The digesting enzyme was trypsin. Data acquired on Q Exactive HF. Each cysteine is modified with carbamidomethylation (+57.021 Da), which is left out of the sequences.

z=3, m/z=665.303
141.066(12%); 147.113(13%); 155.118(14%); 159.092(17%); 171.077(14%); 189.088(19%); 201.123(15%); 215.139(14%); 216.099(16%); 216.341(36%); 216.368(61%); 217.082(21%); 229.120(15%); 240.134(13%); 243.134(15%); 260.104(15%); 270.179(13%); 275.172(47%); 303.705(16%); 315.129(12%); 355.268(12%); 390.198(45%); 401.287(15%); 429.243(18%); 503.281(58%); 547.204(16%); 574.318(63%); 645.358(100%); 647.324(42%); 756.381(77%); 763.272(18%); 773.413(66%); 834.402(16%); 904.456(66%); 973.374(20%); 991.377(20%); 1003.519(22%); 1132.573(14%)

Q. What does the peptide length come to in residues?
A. Residue count: 19.

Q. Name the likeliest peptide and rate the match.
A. SENTDDTVEVMQAALDGAK 0.99

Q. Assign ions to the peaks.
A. 645.358 = y7, 756.381 = y8-NH3, 773.413 = y8, 904.456 = y9, 574.318 = y6, 503.281 = y5, 275.172 = y3, 390.198 = y4, 1003.519 = y10, 217.082 = b2, 973.374 = b9-H2O, 991.377 = b9, 189.088 = a2, 763.272 = b7, 216.099 = int. NT, 547.204 = b5, 229.120 = int. VE, 201.123 = y2-NH3, 260.104 = int. MQ, 1132.573 = y11, 147.113 = y1

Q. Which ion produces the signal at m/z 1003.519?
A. The m/z 1003.519 peak is y10, meaning the last 10 residues (VMQAALDGAK), charge 1+.

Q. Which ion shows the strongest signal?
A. The ion observed at m/z 645.358 is y7. It represents the last 7 residues (AALDGAK), charge 1+.

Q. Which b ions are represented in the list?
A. b2, b5, b7 and b9.